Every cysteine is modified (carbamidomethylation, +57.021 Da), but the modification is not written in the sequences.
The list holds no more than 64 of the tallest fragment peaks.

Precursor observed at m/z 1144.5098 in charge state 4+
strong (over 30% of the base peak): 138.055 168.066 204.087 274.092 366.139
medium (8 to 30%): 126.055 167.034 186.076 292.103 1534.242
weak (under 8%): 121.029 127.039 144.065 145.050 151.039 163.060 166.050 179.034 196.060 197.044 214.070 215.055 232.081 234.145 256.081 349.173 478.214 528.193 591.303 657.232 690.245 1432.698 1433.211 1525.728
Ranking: none found
Observed mass: 4574.010 Da

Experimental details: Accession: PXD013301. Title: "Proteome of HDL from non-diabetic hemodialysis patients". The sample under study is from Homo sapiens. Digestion enzyme: trypsin. Source instrument: Q Exactive.